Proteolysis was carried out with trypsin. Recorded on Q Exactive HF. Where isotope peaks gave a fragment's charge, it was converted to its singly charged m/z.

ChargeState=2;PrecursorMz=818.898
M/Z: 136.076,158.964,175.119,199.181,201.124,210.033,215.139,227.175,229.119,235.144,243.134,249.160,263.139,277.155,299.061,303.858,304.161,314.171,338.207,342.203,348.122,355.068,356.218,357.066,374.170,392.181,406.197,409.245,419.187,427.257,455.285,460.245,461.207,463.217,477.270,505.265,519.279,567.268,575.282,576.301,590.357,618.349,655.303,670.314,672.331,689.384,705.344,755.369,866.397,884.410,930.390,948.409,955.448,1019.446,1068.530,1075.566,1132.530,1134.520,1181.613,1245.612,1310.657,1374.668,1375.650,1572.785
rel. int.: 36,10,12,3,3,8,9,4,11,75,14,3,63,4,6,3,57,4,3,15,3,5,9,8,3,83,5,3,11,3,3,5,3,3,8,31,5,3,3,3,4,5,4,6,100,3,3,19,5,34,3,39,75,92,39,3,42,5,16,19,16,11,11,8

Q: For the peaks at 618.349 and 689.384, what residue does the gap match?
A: Delta = 71.035; match: alanine (A) (residue mass 71.037).

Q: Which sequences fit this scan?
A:
1) YVELLAEM[+15.9949]PGVDER (99%)

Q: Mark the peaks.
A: y1 175.119, y2 304.161, y3 419.187, y5 575.282, y6 672.331, y8 948.409, y9 1019.446, y10 1132.530, y11 1245.612, y12 1374.668, b2 263.139, b3 392.181, b4 505.265, b5 618.349, b6 689.384, y6-NH3 655.303, y7-CH4SO 755.369, y8-CH4SO 884.410, y8-H2O 930.390, y9-CH4SO 955.448, y10-CH4SO 1068.530, y11-CH4SO 1181.613, y12-CH4SO 1310.657, b3-H2O 374.170, a2 235.144, a4 477.270, a5 590.357, int LL-CO 199.181, int VE-CO 201.124, int EL-CO 215.139, int LL 227.175, int VE 229.119, int EL 243.134, int LAE 314.171, int ELL-H2O 338.207, int VEL 342.203, int AEM[+15.9949] 348.122, int ELL 356.218, int ELLA 427.257, int VELL 455.285, int LAEM[+15.9949] 461.207, imm Y 136.076

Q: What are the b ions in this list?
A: b2, b3, b4, b5 and b6.

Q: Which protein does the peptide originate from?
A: SHSP domain-containing protein (NCAV_0090, A0A2K5ANR7), residues 270 to 283.

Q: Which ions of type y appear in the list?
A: y1, y2, y3, y5, y6, y8, y9, y10, y11 and y12.

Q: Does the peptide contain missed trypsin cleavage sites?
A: Count: 0.